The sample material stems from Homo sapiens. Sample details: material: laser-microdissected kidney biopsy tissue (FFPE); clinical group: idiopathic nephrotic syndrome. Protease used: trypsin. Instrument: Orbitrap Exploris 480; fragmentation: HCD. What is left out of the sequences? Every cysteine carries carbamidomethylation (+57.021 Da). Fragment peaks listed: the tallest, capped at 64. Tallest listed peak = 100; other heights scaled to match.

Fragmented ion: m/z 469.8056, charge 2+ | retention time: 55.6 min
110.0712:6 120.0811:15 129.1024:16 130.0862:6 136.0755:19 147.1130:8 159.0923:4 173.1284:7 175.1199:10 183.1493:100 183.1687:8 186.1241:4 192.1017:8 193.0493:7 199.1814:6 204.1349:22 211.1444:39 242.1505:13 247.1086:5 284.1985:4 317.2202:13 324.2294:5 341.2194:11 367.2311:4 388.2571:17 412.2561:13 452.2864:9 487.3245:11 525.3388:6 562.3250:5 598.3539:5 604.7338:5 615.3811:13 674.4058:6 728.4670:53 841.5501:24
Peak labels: 129.1024: y1-H2O | 130.0862: y1-NH3 | 147.1130: y1 | 183.1493: a2 | 186.1241: y2-H2O | 204.1349: y2 | 211.1444: b2 | 242.1505: int LQ | 284.1985: int VAL | 317.2202: y3 | 324.2294: b3 | 341.2194: int LQV | 388.2571: y4 | 412.2561: int LQVA | 452.2864: b4 | 487.3245: y5 | 598.3539: y6-NH3 | 615.3811: y6 | 728.4670: y7 | 841.5501: y8
Potential peptides:
- PILQVALGK (99%)
Calculated monoisotopic mass: 937.5961 Da
Precursor error: +0.6 ppm
Share of listed intensity explained: 76%
Cleavages seen: 8 of 8
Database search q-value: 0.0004
Organism: Homo sapiens
Neutral mass: 937.597 Da
Residues the ladder does not order: none